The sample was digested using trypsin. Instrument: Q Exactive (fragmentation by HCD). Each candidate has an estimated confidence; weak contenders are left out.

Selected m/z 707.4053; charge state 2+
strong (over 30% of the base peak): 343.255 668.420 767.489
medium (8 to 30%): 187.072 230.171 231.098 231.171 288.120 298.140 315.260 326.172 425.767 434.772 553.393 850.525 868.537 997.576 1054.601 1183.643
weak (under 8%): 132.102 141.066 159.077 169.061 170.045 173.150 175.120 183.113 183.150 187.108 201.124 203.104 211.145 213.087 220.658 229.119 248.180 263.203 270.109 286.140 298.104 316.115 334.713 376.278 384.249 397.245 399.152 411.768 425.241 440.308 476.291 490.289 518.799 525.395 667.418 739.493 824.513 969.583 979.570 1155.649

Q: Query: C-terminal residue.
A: L/I = leucine or isoleucine.

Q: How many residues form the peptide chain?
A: It has 11 residues.

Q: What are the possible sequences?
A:
* (+229.16)-LPIDVTEGEVI, 99%

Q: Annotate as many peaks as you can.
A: y1 = 132.102, int EG-CO = 159.077, int EG-H2O = 169.061, int VT-H2O = 183.113, int PI-CO = 183.150, int EG = 187.072, int VT = 201.124, int TE-CO = 203.104, int PI = 211.145, int TE-H2O = 213.087, int ID = 229.119, intact tag = 230.171, int TE = 231.098, y2 = 231.171, int TEG-H2O = 270.109, int GEV = 286.140, int TEG = 288.120, int EGE-H2O = 298.104, a1 = 315.260, int EGE = 316.115, int PID = 326.172, b1 = 343.255, int PIDV = 425.241, b2 = 440.308, a3 = 525.395, b3 = 553.393, b4 = 668.420, a5 = 739.493, b5 = 767.489, b6-H2O = 850.525, b6 = 868.537, a7 = 969.583, b7-H2O = 979.570, b7 = 997.576, b8 = 1054.601, a9 = 1155.649, b9 = 1183.643

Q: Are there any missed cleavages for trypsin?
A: No.

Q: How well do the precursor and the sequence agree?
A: The m/z calculates to 707.4056, so the error is -0.4 ppm.

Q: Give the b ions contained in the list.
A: b1, b2, b3, b4, b5, b6, b7, b8 and b9.